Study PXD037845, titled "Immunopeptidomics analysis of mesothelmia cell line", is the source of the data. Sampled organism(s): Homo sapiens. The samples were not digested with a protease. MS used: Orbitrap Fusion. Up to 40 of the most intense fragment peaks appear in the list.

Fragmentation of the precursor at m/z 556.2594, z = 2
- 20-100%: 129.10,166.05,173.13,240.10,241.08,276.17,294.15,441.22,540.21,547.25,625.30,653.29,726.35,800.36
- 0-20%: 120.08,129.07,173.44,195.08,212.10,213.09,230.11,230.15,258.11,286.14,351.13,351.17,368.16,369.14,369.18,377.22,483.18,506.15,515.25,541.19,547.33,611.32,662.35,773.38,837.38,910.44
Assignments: 166.05 -> y1 +M[+15.9949]; 294.15 -> y2 +K; 441.22 -> y3 +F; 611.32 -> y5 +GI; 726.35 -> y6 +D; 258.11 -> b2 +QE; 230.15 -> y2-CH4SO; 377.22 -> y3-CH4SO; 547.33 -> y5-CH4SO; 662.35 -> y6-CH4SO; 837.38 -> y7-NH3; 240.10 -> b2-H2O; 241.08 -> b2-NH3; 368.16 -> b3-H2O; 369.14 -> b3-NH3; 483.18 -> b4-H2O; 540.21 -> b5-H2O; 541.19 -> b5-NH3; 653.29 -> b6-H2O; 800.36 -> b7-H2O; 230.11 -> a2; 547.25 -> prec-H2O++; 276.17 -> internal FK; 286.14 -> internal DGI; 120.08 -> immonium F
Best match: QEQDGIFKM[+15.9949]
Probability: 0.99
Next best: -
Mods: oxidation on M9 | Theoretical neutral mass: 1110.5016 Da | Precursor mass error: +2.4 ppm | Protein: NBAS subunit of NRZ tethering complex (NBAS, A2RRP1) | Protein's organism: Homo sapiens